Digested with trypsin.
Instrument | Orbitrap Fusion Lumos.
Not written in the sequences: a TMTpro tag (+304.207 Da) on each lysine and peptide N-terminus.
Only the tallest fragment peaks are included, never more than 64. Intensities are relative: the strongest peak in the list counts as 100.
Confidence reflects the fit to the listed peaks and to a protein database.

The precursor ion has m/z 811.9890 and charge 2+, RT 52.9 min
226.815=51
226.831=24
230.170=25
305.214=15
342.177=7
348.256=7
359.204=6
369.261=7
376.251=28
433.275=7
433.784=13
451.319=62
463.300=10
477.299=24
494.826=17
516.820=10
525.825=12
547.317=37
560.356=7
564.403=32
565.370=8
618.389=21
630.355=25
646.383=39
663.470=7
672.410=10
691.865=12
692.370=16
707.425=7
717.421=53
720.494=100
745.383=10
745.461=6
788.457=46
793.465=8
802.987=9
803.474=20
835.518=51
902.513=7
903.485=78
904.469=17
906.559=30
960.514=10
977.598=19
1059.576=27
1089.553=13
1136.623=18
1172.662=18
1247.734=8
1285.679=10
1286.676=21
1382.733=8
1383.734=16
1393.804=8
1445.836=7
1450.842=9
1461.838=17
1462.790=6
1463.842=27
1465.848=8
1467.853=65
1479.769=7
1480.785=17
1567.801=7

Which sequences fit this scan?
AGNVAADGVIK
Confidence: very strong

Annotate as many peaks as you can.
whole tag	305.214
GNVA internal	342.177
a1	348.256
b1	376.251
b2	433.275
y1	451.319
b3	547.317
y2	564.403
a4	618.389
b4	646.383
y3	663.470
b5	717.421
y4	720.494
b6	788.457
prec-H2O++	802.987
prec-NH3++	803.474
y5	835.518
b7	903.485
y6	906.559
b8	960.514
y7	977.598
b9	1059.576
b10	1172.662
y10	1247.734

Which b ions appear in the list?
b1, b2, b3, b4, b5, b6, b7, b8, b9 and b10.